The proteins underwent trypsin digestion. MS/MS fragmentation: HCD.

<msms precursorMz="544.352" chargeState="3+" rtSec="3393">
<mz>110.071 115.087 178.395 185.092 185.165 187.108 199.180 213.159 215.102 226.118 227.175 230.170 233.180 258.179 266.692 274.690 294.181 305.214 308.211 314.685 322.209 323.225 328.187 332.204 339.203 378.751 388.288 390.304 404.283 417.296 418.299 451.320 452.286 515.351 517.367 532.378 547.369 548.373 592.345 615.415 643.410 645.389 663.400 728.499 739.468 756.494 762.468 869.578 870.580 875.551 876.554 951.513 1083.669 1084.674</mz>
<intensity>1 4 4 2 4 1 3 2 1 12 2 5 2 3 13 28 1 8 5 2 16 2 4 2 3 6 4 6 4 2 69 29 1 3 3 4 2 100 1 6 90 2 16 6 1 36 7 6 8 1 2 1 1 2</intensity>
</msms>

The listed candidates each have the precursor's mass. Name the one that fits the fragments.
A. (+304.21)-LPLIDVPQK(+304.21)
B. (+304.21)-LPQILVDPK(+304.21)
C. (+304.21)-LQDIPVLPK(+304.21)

Select B ((+304.21)-LPQILVDPK(+304.21)).

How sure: 99%
Labelled peaks:
  548.373 y_2
  643.410 b_3
  418.299 b_1
  756.494 b_4
  451.320 y_1
  274.690 y_2++
  663.400 y_3
  226.118 internal PQ
  305.214 tag ion
  762.468 y_4
  390.304 a_1
  728.499 a_4
  869.578 b_5
  615.415 a_3
  185.165 internal LV-CO
  328.187 internal LVD
  339.203 internal PQI
  515.351 b_2
  199.180 internal IL-CO
  332.204 y_3++
  213.159 internal LV
  227.175 internal IL
  645.389 y_3-H2O
  875.551 y_5
  215.102 internal VD
  187.108 internal VD-CO
  1083.669 b_7
  739.468 b_4-NH3
  452.286 internal PQIL